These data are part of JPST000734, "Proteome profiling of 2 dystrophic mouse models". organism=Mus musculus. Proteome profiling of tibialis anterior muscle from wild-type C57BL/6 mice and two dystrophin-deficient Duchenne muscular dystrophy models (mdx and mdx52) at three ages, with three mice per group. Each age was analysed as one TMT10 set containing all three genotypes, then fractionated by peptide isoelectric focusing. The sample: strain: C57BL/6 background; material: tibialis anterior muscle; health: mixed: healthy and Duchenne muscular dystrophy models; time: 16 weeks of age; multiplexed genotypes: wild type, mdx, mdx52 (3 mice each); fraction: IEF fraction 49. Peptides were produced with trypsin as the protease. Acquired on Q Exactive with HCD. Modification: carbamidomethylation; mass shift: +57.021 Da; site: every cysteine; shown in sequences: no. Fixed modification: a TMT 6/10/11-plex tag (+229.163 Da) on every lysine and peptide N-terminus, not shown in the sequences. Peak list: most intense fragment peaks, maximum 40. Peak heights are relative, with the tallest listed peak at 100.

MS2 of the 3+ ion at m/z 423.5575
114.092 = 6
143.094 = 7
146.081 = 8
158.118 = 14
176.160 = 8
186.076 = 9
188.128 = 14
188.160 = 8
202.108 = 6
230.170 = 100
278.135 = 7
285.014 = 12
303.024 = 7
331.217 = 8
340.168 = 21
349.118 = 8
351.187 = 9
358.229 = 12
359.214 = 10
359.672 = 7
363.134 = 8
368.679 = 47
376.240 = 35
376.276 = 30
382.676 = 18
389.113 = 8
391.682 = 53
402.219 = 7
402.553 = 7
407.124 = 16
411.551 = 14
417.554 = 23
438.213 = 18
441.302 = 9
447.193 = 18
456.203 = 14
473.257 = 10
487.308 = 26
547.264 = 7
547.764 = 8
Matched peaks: none made
Likeliest peptide: none found